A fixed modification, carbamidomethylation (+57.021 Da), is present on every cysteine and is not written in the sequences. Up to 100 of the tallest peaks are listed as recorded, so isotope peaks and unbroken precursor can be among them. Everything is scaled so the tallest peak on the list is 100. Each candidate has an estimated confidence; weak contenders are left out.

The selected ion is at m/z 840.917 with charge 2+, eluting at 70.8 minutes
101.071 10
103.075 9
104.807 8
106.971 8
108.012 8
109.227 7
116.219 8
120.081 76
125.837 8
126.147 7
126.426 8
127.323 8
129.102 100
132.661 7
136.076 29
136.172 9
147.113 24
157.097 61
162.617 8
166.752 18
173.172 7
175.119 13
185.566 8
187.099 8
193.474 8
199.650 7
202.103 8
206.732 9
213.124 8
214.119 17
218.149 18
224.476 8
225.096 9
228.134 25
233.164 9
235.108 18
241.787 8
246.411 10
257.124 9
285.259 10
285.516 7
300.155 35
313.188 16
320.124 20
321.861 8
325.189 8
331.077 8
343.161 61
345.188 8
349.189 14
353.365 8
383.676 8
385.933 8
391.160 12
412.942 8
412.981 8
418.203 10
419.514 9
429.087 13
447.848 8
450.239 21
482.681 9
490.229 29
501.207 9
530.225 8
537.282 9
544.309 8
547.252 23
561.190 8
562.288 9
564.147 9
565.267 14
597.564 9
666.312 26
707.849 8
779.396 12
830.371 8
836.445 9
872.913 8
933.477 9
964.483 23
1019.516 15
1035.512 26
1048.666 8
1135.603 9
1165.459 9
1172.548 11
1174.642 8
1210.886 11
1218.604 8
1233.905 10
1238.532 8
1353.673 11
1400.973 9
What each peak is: y_1 147.113, y_2 218.149, y_3 349.189, y_4 450.239, y_5 565.267, y_6 666.312, y_7 779.396, y_9 964.483, y_10 1035.512, b_1 157.097, b_2 228.134, b_3 343.161, b_4 490.229, b_5 547.252, a_1 129.102, internal AGQ 257.124, internal DFG 320.124, internal ADFG 391.160, Imm-Q 101.071, Imm-F 120.081
Candidate peptides:
1) [+43.0058]-LADFGVAGQLTDTMAK - 0.99
Modifications: carbamylation on the N-terminus | Molecular formula: C72H117N19O25S | Explained intensity: 45% | Bond coverage: 14 of 15 | Observed mass: 1679.819 Da

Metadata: Sample source (organism): Homo sapiens. Recorded for this sample: clinical group: histologically normal; time: adult; material: CD4+ T cells; extract: basic reversed-phase peptide fractionation; method: basic reversed-phase fractionation, LTQ Orbitrap Velos; fraction: 19. Peptides were produced with trypsin as the protease. Fragmentation mode: HCD.